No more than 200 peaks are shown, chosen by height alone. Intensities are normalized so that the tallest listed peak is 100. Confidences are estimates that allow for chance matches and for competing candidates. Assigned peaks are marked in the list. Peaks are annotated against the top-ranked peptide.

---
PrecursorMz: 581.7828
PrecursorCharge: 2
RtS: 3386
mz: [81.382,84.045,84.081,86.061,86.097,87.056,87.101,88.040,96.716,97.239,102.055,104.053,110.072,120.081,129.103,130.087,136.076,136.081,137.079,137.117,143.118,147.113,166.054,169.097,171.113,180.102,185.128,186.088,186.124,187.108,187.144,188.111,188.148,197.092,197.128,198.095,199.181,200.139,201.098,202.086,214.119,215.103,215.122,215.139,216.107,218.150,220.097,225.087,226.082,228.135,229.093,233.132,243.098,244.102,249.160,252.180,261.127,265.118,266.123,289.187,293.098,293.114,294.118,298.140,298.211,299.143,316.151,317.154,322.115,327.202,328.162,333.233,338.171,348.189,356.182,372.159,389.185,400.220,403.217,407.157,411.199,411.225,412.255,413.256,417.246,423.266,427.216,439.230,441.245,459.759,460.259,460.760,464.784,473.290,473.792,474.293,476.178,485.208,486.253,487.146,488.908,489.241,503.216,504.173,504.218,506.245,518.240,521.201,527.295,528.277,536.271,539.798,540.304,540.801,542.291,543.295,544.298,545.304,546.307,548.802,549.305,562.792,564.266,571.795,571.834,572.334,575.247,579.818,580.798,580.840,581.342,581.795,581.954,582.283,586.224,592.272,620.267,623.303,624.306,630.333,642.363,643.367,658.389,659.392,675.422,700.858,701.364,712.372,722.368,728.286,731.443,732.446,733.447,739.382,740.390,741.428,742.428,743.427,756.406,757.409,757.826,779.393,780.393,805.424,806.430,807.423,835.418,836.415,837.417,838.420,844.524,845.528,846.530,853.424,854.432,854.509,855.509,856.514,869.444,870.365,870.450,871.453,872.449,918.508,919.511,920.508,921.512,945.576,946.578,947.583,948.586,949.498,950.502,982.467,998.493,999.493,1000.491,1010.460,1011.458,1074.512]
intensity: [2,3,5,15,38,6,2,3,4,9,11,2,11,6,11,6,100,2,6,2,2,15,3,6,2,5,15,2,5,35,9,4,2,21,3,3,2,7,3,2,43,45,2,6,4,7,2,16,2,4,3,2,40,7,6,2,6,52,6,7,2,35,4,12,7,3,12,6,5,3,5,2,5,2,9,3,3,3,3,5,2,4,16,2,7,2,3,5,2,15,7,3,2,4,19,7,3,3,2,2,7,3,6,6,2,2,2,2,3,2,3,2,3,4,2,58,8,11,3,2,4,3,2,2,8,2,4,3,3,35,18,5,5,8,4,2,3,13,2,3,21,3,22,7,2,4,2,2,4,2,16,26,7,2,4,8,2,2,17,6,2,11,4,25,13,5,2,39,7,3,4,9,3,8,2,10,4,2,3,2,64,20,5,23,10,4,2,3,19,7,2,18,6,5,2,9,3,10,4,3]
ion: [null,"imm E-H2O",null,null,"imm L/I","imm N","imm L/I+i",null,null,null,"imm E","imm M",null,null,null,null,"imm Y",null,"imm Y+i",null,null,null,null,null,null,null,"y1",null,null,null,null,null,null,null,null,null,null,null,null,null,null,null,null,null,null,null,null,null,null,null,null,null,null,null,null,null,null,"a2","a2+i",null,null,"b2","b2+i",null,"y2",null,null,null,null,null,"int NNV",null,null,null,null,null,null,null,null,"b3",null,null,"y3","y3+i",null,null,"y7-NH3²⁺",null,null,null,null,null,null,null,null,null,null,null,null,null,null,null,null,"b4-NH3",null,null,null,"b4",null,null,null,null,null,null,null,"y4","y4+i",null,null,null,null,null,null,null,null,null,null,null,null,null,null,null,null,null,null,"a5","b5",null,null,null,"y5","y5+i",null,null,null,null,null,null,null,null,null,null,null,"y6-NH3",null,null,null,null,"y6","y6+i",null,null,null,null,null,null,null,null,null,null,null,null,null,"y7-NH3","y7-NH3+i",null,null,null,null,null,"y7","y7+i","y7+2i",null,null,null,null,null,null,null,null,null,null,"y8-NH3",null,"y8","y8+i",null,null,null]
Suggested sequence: YENNVMNIR[Label:13C(6)15N(4)] (confidence 99%)
Theoretical neutral mass: 1161.5476 Da | Mass error: +3.0 ppm | Share of listed intensity explained: 33% | Bonds covered: 8 of 8 | Measured neutral mass: 1161.551 Da | Order not fixed by the main ion series: none

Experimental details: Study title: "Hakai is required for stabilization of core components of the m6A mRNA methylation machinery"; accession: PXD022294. Organism: Drosophila melanogaster. Experimental condition: strain: S2R+; material: cells; silac mix: Hakai knockdown (heavy) vs lacZ control knockdown (light), forward. Peptides were produced with trypsin as the protease. Measured on Q Exactive Plus (HCD).